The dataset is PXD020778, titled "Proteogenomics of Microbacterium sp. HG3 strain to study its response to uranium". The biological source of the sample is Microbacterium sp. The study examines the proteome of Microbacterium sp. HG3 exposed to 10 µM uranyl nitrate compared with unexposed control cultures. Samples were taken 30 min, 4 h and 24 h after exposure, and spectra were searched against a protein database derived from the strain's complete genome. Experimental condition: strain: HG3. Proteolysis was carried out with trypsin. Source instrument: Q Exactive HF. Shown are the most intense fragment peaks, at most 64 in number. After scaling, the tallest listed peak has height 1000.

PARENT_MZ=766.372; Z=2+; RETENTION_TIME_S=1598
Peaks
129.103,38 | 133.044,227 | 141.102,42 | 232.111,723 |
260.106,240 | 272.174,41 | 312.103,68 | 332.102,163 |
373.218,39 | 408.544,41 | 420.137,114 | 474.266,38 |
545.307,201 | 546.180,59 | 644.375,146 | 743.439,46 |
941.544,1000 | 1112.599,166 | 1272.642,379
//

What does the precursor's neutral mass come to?
1530.729 Da = 2 × (m/z − 1.00728).

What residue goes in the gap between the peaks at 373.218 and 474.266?
It works out to 101.048, which fits threonine (T) (residue mass 101.048).

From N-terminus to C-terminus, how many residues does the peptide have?
It has 14 residues.

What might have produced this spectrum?
1. C(cam)VC(cam)GNPTVVATTPR (0.99)

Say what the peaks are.
133.04 → a1
232.11 → a2
260.11 → b2
272.17 → y2
332.10 → C(cam)GN internal
373.22 → y3
420.14 → b3
474.27 → y4
545.31 → y5
644.38 → y6
743.44 → y7
941.54 → y9
1112.60 → y11
1272.64 → y12

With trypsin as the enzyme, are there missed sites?
None present.